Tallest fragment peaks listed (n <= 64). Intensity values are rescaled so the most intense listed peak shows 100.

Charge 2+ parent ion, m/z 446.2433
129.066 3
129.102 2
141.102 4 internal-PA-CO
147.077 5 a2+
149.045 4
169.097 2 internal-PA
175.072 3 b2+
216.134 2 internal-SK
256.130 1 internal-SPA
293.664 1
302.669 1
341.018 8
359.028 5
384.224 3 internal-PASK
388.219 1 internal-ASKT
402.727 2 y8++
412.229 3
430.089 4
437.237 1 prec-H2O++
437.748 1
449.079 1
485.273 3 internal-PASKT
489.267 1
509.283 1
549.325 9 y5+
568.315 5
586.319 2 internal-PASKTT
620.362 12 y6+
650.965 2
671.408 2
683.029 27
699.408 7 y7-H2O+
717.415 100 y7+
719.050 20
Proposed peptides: {"SSPASKTTL": "99%"}
Elemental formula: C37H66N10O15
Monoisotopic mass: 890.4709 Da
Explained intensity: 63%
Backbone bonds with an ion: 4 of 8
Species: Homo sapiens
Observed mass: 890.472 Da

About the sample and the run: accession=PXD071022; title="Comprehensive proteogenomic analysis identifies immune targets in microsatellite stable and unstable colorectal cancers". Material from Homo sapiens was analysed. The sample: material: primary tumor tissue (colon); clinical group: colorectal adenocarcinoma; extract: HLA class I peptides (W6/32 immunoprecipitation). Enzyme field: none; sample not digested. The data come from Orbitrap Ascend.